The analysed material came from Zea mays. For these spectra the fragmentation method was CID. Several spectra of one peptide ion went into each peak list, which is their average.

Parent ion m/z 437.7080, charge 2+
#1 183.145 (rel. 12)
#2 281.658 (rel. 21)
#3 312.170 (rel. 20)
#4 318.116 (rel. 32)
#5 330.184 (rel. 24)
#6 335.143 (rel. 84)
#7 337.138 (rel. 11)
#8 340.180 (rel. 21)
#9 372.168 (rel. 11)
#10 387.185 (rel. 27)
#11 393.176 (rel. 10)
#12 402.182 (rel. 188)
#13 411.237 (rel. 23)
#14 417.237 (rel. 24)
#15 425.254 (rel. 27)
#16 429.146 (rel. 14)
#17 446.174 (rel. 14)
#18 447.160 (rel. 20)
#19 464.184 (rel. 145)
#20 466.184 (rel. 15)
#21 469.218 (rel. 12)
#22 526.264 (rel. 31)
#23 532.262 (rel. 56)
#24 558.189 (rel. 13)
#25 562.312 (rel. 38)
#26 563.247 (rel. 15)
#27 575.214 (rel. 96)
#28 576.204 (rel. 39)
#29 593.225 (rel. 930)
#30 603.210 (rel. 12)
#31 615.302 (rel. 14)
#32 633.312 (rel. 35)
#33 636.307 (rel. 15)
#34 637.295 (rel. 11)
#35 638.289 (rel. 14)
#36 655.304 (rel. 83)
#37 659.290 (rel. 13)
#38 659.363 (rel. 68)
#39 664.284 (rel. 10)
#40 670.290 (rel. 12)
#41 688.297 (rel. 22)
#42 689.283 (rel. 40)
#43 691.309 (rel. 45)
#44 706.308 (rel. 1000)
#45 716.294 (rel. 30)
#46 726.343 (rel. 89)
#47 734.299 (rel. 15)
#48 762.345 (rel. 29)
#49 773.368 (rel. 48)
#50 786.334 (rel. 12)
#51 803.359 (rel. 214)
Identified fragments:
335.143 y2
464.184 y3
593.225 y4
706.308 y5
803.359 y6
402.182 y6(2+)
318.116 y2-NH3
446.174 y3-H2O
447.160 y3-NH3
575.214 y4-H2O
576.204 y4-NH3
688.297 y5-H2O
689.283 y5-NH3
786.334 y6-NH3
393.176 y6-H2O(2+)
340.180 internal PIE
372.168 internal IEE
469.218 internal PIEE
Call: APIEEC[Carbamidomethyl]R
Assignment confidence: 99%
Calculated monoisotopic mass: 873.4015 Da; Explained intensity: 76%; Bonds covered: 5 of 6; Source protein: NADP-dependent malic enzyme, chloroplastic (MOD1, P16243); Location: 405-411; Stretches of unproven order: C6-R7